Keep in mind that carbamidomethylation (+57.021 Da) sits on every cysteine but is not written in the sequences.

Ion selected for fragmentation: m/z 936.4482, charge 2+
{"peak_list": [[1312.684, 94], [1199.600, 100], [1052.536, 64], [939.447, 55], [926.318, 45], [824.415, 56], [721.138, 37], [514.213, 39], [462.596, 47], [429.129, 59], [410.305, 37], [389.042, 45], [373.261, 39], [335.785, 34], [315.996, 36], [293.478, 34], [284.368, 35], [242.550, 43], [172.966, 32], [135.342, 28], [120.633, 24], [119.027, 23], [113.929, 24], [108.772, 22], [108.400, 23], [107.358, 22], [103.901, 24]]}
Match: EDDSILFIDASKDFEK
Confidence: strong
Chemical formula: C83H126N18O31
Calculated mass: 1870.8836 Da
Error: -1.0 ppm
Explained intensity: 38%
Bond coverage: 5 of 15
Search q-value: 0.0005
Observed mass: 1870.882 Da
Residues whose order the peaks leave open: E1-I5, A10-K16
Fragment matches: y10 (1199.600) | y11 (1312.684) | y9 (1052.536) | b4-H2O (429.129) | y7 (824.415) | y8 (939.447)

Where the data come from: The sample derives from Prevotella intermedia ATCC 25611 = DSM 20706. Experimental condition: strain: ATCC 25611. The peptides result from digestion with trypsin. The spectra were recorded on Orbitrap Fusion Lumos.